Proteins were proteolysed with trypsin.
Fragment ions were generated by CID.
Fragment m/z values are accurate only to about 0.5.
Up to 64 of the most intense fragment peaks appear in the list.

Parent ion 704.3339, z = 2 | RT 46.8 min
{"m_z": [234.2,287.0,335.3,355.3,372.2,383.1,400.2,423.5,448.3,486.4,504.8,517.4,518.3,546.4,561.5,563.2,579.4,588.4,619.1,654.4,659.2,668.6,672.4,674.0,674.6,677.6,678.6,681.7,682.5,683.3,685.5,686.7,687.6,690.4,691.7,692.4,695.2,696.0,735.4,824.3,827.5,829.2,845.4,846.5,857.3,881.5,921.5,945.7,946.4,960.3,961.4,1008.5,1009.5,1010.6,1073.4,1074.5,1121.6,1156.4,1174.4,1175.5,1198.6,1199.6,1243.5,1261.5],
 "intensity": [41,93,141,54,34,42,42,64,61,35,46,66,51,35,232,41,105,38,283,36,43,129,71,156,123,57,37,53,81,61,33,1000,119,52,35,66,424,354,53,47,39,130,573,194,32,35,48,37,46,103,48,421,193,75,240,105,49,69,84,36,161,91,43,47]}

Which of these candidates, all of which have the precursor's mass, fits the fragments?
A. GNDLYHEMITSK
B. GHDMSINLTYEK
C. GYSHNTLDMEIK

GNDLYHEMITSK, listed as A.

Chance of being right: 0.99
Peak annotations: y7 (845.4), precursor-18^2 (695.2), y8 (1008.5), y10^2 (619.1), b9 (1073.4), y9^2 (561.5), y7 M+1 (846.5), y8 M+1 (1009.5), y3 (335.3), b7 (829.2), b9 M+1 (1074.5), y5 (579.4), b8 (960.3), b3 (287.0), b10 (1174.4), b10-18 (1156.4), y4 (448.3), y9 (1121.6), b8 M+1 (961.4), b11 (1261.5), y8^2 (504.8), b11-18 (1243.5), b4-17 (383.1), b4 (400.2), y2 (234.2), b5 (563.2), y7-18 (827.5), b10 M+1 (1175.5), a4 (372.2)